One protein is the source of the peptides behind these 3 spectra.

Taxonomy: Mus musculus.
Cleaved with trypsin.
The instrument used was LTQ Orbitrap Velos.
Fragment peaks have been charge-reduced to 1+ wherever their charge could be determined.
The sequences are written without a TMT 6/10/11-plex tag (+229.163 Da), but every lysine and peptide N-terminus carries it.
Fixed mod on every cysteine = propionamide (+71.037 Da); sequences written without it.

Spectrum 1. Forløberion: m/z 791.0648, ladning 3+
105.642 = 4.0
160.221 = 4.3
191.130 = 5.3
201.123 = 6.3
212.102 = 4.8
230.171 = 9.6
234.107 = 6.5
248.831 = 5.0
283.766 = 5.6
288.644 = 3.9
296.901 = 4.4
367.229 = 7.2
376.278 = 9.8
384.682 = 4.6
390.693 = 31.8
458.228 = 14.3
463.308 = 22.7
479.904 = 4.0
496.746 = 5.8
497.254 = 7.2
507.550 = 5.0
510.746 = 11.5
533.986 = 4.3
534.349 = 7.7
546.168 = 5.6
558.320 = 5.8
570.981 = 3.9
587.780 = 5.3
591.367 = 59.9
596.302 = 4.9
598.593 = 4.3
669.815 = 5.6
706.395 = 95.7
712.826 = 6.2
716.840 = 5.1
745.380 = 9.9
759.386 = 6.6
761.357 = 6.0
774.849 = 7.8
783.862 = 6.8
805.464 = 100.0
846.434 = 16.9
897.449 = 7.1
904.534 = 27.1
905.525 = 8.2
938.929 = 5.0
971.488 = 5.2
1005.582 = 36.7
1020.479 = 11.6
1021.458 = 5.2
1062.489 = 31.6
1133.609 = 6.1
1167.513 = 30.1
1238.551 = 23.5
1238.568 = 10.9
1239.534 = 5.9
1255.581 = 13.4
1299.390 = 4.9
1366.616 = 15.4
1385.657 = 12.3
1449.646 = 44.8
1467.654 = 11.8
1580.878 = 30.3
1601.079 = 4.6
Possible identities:
1. HGGTYTCM(ox)AQTVVDGASK	0.99
Labelled peaks:
376.278	y1
463.308	y2
534.349	y3
591.367	y4
706.395	y5
805.464	y6
904.534	y7
1005.582	y8
367.229	b1
745.380	b5
846.434	b6
1020.479	b7
510.746	b7^2
1167.513	b8
1238.551	b9
1366.616	b10
1467.654	b11
783.862	b12^2
558.320	y9-18^2
1449.646	b11-18
201.123	int. TV
230.171	cleaved tag

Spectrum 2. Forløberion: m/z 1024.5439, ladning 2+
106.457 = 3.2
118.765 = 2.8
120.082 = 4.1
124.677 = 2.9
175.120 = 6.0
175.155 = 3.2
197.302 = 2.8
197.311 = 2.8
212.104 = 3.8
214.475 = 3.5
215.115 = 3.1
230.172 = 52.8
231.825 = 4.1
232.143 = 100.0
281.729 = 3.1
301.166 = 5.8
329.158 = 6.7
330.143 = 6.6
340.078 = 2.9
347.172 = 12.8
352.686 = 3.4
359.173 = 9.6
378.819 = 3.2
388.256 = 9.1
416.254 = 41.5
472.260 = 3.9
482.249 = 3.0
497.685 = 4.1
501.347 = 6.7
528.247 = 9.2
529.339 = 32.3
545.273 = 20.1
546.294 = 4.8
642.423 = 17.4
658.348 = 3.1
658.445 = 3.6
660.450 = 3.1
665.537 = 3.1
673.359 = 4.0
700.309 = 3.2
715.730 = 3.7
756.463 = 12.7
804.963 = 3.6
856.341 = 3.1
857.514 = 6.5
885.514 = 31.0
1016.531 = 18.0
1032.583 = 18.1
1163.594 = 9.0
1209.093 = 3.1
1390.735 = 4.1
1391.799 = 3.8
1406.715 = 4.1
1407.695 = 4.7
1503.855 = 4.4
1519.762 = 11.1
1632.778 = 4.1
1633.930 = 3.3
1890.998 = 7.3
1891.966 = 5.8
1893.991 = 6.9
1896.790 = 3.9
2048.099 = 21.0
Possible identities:
1. WLLNEFPNFIPTDGR	0.99
Labelled peaks:
175.120	y1
232.143	y2
347.172	y3
545.273	y5
658.348	y6
1016.531	y9
1163.594	y10
1519.762	y13
416.254	b1
529.339	b2
642.423	b3
756.463	b4
885.514	b5
1032.583	b6
1390.735	b9
1503.855	b10
215.115	y2-17
329.158	y3-18
330.143	y3-17
528.247	y5-17
388.256	a1
501.347	a2
857.514	a5
2048.099	precursor
212.104	int. PN
359.173	int. FPN
472.260	int. PNFI
120.082	imm F
230.172	cleaved tag

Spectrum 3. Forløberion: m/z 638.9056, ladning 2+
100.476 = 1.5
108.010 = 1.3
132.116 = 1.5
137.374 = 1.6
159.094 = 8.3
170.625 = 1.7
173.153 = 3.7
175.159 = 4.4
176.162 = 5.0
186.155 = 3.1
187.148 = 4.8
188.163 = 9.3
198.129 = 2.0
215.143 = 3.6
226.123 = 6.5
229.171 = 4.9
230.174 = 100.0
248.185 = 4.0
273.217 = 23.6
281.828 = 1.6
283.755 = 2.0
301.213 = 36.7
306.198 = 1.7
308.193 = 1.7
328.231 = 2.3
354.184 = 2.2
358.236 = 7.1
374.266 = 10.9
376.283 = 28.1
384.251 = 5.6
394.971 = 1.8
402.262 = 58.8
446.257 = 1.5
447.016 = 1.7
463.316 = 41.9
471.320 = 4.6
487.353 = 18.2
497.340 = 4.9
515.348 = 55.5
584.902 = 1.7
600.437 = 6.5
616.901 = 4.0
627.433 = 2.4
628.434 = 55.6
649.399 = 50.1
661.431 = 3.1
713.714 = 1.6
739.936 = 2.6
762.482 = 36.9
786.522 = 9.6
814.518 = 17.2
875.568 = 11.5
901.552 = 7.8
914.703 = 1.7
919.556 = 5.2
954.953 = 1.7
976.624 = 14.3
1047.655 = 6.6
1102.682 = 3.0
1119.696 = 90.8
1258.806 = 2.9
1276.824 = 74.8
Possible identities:
1. ATILWSK	0.99
Labelled peaks:
376.283	y1
463.316	y2
649.399	y3
762.482	y4
875.568	y5
976.624	y6
301.213	b1
402.262	b2
515.348	b3
628.434	b4
814.518	b5
901.552	b6
384.251	b2-18
497.340	b3-18
273.217	a1
374.266	a2
487.353	a3
600.437	a4
786.522	a5
1276.824	precursor
187.148	int. TI-28
215.143	int. TI
328.231	int. TIL
159.094	imm W
230.174	cleaved tag

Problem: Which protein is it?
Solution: Contactin-2 (Cntn2, Q61330).

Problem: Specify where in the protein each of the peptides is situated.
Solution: WLLNEFPNFIPTDGR (170-184), ATILWSK (450-456), HGGTYTCMAQTVVDGASK (583-600).

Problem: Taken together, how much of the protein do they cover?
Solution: Covered: 40 of 1040 residues = 4%.